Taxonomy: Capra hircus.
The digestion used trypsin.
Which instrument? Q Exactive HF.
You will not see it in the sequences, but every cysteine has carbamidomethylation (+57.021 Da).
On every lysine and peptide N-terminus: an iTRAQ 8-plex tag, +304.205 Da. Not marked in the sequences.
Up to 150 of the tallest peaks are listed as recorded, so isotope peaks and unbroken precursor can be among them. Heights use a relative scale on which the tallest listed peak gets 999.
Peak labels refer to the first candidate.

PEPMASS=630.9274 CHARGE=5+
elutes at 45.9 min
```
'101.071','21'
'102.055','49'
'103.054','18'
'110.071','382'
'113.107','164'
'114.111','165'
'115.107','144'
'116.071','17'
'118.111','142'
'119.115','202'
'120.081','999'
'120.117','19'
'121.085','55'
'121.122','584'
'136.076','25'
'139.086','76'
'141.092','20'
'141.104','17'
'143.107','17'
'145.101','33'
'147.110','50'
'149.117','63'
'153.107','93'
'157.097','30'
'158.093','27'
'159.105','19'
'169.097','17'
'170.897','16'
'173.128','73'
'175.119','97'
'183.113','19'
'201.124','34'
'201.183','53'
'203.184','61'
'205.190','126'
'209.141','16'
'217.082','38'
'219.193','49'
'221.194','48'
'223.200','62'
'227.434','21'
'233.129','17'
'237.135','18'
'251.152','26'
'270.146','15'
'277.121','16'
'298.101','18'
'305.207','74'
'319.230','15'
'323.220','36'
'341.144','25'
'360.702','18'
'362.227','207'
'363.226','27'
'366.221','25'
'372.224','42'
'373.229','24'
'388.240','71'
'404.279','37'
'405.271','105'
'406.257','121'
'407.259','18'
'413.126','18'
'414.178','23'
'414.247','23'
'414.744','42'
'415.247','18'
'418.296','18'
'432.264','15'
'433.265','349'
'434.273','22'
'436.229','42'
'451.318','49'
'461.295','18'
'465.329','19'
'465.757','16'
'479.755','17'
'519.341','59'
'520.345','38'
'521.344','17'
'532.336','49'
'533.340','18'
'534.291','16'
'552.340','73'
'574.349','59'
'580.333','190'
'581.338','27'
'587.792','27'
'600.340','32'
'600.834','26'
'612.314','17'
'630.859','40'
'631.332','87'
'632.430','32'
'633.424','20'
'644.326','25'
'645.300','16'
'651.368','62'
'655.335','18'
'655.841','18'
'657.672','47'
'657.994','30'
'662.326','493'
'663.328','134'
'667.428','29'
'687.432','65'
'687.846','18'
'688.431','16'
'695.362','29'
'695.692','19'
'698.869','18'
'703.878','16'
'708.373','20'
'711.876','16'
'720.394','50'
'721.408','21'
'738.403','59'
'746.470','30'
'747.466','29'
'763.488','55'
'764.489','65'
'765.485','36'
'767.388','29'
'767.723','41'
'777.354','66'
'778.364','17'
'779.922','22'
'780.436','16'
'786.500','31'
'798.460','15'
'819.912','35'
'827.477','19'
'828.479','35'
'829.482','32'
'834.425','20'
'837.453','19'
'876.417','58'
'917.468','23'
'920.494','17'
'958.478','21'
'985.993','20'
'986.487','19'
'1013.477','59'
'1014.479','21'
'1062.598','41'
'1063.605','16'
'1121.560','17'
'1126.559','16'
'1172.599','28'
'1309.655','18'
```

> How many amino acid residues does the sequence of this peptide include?
22 residues long.

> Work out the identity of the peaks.
175.119 = y1; 436.229 = y3; 662.326 = y5; 777.354 = y6; 876.417 = y7; 1013.477 = y8; 1126.559 = y9; 779.922 = y10(2+); 837.453 = y11(2+); 917.468 = y12(2+); 985.993 = y13(2+); 657.672 = y13(3+); 695.362 = y14(3+); 767.388 = y16(3+); 362.227 = b1; 433.265 = b2; 580.333 = b3; 651.368 = b4; 738.403 = b5; 158.093 = y1-NH3; 644.326 = y5-H2O; 645.300 = y5-NH3; 720.394 = b5-H2O; 920.494 = b7-H2O; 405.271 = a2; 552.340 = a3; 173.128 = internal-SL-CO; 183.113 = internal-SL-H2O; 201.124 = internal-SL; 209.141 = internal-HV-CO; 217.082 = internal-SE; 237.135 = internal-HV; 251.152 = internal-LH; 341.144 = internal-PEN; 413.126 = internal-HCD; 102.055 = immonium E; 110.071 = immonium H; 113.107 = reporter ion; 114.111 = reporter ion; 115.107 = reporter ion; 118.111 = reporter ion; 119.115 = reporter ion; 120.117 = reporter ion; 121.122 = reporter ion; 581.338 = b3 iso1; 663.328 = y5 iso1; 695.692 = y14(3+) iso1; 767.723 = y16(3+) iso1; 778.364 = y6 iso1; 986.487 = y13(2+) iso1; 1014.479 = y8 iso1

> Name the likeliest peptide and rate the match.
GAFASLSELHCDKLHVDPENFR [secure, 99%]

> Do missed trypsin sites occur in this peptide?
The enzyme failed to cut after K13, giving a count of 1.